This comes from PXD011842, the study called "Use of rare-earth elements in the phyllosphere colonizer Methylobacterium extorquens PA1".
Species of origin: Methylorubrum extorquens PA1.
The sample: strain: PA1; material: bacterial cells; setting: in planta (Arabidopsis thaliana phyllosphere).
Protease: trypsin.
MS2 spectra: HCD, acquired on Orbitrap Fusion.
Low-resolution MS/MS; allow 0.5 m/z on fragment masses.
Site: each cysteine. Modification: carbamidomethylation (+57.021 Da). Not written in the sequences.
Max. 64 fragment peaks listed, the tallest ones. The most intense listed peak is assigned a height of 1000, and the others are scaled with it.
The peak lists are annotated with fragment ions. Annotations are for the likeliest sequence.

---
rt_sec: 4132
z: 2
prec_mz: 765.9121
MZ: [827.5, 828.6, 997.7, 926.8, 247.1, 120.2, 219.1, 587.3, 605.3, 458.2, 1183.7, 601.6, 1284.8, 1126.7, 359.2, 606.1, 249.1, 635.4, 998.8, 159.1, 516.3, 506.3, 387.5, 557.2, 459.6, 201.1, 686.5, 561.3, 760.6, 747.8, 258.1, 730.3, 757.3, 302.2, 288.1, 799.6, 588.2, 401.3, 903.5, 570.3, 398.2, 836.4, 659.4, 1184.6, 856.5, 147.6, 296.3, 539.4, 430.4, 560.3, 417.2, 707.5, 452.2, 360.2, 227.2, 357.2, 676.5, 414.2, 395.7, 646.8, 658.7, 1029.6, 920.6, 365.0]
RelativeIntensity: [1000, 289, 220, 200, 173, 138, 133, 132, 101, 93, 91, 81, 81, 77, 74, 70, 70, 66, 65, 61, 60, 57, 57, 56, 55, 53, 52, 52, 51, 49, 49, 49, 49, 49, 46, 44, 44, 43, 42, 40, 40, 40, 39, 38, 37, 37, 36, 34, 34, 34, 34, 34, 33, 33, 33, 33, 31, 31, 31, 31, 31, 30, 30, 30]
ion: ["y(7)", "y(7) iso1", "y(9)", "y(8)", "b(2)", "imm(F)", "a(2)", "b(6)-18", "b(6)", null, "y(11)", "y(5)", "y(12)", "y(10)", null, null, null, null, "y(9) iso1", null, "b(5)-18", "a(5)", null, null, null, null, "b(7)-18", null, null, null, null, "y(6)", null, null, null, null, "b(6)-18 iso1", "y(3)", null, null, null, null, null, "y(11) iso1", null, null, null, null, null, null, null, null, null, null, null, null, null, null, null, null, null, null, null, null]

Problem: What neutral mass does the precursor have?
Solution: Computed: 1529.810 Da. Method: (m/z − 1.00728) × 2.

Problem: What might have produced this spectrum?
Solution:
  VFTGEAVPEAELLR [0.99]